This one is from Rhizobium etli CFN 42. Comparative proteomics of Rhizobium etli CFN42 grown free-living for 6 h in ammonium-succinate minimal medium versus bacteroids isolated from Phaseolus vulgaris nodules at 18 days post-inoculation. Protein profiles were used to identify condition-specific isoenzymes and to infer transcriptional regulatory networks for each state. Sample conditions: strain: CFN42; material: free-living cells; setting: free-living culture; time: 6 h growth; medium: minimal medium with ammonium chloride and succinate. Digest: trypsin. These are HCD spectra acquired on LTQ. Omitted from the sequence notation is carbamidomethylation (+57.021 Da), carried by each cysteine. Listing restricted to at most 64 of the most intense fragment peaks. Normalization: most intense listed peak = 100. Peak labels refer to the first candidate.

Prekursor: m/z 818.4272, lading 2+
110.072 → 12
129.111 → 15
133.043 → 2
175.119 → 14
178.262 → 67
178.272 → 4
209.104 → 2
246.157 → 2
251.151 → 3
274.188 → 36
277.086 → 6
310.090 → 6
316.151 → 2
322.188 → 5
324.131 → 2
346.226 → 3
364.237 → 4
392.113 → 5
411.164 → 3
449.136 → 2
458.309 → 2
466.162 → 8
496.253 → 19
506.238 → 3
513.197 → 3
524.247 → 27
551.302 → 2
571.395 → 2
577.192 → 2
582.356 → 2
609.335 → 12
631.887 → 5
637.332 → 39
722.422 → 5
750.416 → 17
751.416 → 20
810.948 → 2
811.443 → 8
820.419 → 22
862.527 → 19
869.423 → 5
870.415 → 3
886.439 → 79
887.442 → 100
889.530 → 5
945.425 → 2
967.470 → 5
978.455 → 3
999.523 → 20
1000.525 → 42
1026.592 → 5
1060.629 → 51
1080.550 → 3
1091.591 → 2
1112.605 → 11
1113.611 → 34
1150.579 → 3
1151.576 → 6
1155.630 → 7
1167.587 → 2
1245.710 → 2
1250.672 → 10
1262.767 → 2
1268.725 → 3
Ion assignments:
  175.119 y1 +R
  274.188 y2 +V
  886.439 y8
  999.523 y9 +I
  1112.605 y10 +L
  316.151 b3 +LSD
  524.247 b5 +AH
  637.332 b6 +L
  750.416 b7 +I
  506.238 b5-H2O
  496.253 a5
  609.335 a6
  722.422 a7
  322.188 int AHL
  324.131 int DAH
  364.237 int HLI
  411.164 int SDAH
  110.072 Imm-H
Peptide: LSDAHLIPQGQSDVR
Chance of being right: 90%
Alternative assignments: -
Mods: none
Molecular formula: C69H114N22O24
Precursor mass error: +1.4 ppm
Bonds covered: 6 of 14
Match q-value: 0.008
Taxon: Rhizobium etli
Order not fixed by the main ion series: L1-D3, A4-H5, P8-D13